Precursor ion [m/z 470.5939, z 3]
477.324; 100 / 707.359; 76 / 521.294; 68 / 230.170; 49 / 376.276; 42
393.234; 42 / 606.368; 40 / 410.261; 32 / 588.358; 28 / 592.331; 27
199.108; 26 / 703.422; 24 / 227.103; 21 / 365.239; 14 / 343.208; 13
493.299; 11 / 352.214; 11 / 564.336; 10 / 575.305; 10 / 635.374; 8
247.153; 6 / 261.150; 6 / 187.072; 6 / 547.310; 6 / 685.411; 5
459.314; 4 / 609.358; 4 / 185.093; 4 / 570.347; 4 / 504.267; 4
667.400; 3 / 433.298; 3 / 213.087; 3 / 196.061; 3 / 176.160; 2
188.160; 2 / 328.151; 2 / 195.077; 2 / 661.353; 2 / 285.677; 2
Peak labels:
  376.276 y(1) +K(tmt)
  477.324 y(2) +T
  606.368 y(3) +E
  703.422 y(4) +P
  352.214 y(4)++
  393.234 b(1) +(tmt)-Y
  521.294 b(2) +Q
  592.331 b(3) +A
  707.359 b(4) +D
  459.314 y(2)-H2O
  588.358 y(3)-H2O
  685.411 y(4)-H2O
  343.208 y(4)-H2O++
  504.267 b(2)-NH3
  575.305 b(3)-NH3
  365.239 a(1)
  493.299 a(2)
  564.336 a(3)
  185.093 internal DP-CO
  187.072 internal AD
  199.108 internal PE-CO
  213.087 internal DP
  227.103 internal PE
  328.151 internal PET
  230.170 tag ion
Ranking:
- (tmt)-YQADPETK(tmt)	0.99
Modified residues: a TMT 6/10/11-plex tag on the N-terminus and a TMT 6/10/11-plex tag on K8; Elemental formula: C57[13C]8H102N12[15N]2O20; Mass error: -0.4 ppm; Matched intensity: 88%; Backbone bonds with an ion: 7 of 7; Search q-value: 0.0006; Order taken from the database: none

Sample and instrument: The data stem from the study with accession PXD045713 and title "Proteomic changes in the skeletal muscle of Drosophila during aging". Material from Drosophila melanogaster was analysed. The study asks how the skeletal muscle proteome of Drosophila changes with age, as part of work on the ubiquitin-conjugating enzyme UBE2D/eff in proteostasis. Thoraces from young (1-week) and old (8-week) male w1118 flies (5 biological replicates each) were TMT-labelled, pooled and fractionated, so every run holds all samples. Sample details: run type: fraction series; strain: w1118; material: thorax (skeletal muscle), male; mixed conditions: age 1 week and 8 weeks; fraction: 7. Peptides were generated by digestion with trypsin. Mass spectrometer: Orbitrap Fusion. Fragmentation method: HCD.